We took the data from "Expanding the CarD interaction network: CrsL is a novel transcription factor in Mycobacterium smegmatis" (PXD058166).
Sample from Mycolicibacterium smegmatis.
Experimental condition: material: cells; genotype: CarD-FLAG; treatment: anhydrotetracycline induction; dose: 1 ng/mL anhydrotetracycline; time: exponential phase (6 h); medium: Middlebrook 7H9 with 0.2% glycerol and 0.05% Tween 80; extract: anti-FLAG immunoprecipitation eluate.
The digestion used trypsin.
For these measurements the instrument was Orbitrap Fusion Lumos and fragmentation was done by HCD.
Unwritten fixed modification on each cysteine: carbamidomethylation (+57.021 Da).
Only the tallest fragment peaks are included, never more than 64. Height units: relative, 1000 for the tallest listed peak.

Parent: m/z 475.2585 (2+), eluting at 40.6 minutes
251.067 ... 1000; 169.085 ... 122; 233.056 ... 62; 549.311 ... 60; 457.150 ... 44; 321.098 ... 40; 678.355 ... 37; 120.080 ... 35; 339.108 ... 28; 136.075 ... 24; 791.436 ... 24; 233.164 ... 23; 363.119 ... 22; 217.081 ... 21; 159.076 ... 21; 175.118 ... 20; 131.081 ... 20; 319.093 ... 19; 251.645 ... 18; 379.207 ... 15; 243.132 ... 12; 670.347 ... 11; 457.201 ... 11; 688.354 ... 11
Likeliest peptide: SALEGLGFR
Confidence: 0.90
Monoisotopic mass: 948.5029 Da | Error: -0.5 ppm | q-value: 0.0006 | From protein: SalK (MSMEG_3253, A0QXC6) | Residues: 30-38 | Organism: Mycolicibacterium smegmatis | Measured neutral mass: 948.502 Da | Order taken from the database: S1-A2, G5-L6, G7-F8
Peaks accounted for:
251.067 ... 1000 (none); 169.085 ... 122 (none); 233.056 ... 62 (none); 549.311 ... 60 (y5); 457.150 ... 44 (none); 321.098 ... 40 (none); 678.355 ... 37 (y6); 120.080 ... 35 (Imm-F); 339.108 ... 28 (none); 136.075 ... 24 (none); 791.436 ... 24 (y7); 233.164 ... 23 (none); 363.119 ... 22 (none); 217.081 ... 21 (none); 159.076 ... 21 (b2); 175.118 ... 20 (y1); 131.081 ... 20 (a2); 319.093 ... 19 (none); 251.645 ... 18 (none); 379.207 ... 15 (y3); 243.132 ... 12 (none); 670.347 ... 11 (none); 457.201 ... 11 (none); 688.354 ... 11 (none)